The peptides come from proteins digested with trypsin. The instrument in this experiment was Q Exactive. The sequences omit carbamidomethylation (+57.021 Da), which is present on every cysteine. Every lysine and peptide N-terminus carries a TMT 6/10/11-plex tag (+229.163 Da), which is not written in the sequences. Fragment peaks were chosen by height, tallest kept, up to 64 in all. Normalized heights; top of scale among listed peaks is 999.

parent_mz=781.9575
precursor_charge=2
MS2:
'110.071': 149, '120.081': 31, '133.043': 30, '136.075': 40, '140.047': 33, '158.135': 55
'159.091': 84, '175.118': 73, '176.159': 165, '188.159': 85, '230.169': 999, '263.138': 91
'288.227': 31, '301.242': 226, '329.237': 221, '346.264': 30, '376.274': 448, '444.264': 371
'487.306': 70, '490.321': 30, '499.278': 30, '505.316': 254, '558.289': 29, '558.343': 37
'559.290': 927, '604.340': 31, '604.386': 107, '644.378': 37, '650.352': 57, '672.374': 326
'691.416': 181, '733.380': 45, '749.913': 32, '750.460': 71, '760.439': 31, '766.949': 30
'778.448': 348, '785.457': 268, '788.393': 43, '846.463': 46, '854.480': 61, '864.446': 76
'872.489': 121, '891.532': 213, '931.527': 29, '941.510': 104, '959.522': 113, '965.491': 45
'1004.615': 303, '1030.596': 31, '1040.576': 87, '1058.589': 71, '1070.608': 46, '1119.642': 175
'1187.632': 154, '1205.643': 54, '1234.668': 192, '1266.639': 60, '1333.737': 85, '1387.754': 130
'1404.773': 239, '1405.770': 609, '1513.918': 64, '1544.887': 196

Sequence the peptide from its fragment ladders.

The 2+ precursor at m/z 781.9575 corresponds to a neutral mass of 1561.900 Da.

y series, read from the C-terminus, beginning at water plus a proton (19.018):
y1 376.274: +357.256 = K(+229.16)
y2 505.316: +129.042 = E
y3 604.386: +99.070 = V
y4 691.416: +87.030 = S
y5 778.448: +87.032 = S
y6 891.532: +113.084 = L/I
y7 1004.615: +113.083 = L/I
y8 1119.642: +115.027 = D
y9 1234.668: +115.026 = D
Last y ion to MH+: 328.24 = V with the terminal +229.16

In the b series, reading runs from the N-terminus and begins at a proton (1.007):
b1 329.237: +328.230 = V with the terminal +229.16
b2 444.264: +115.027 = D
b3 559.290: +115.026 = D
b4 672.374: +113.084 = L/I
b5 785.457: +113.083 = L/I
b6 872.489: +87.032 = S
b7 959.522: +87.033 = S
b8 1058.589: +99.067 = V
b9 1187.632: +129.043 = E
From the last b ion to the whole peptide (MH+ - H2O): 357.27 = K(+229.16)

The match is VDDLLSSVEK (calculated mass 1561.897 Da). These steps cannot tell L from I.

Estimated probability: 0.99
Peaks accounted for: [(230.17, "intact tag"), (301.24, "a1+"), (329.24, "b1+"), (376.27, "y1+"), (444.26, "b2+"), (487.31, "y2-H2O+"), (505.32, "y2+"), (559.29, "b3+"), (604.39, "y3+"), (644.38, "a4+"), (672.37, "b4+"), (691.42, "y4+"), (760.44, "y5-H2O+"), (778.45, "y5+"), (785.46, "b5+"), (854.48, "b6-H2O+"), (872.49, "b6+"), (891.53, "y6+"), (931.53, "a7+"), (941.51, "b7-H2O+"), (959.52, "b7+"), (1004.62, "y7+"), (1030.60, "a8+"), (1040.58, "b8-H2O+"), (1058.59, "b8+"), (1119.64, "y8+"), (1187.63, "b9+"), (1234.67, "y9+")]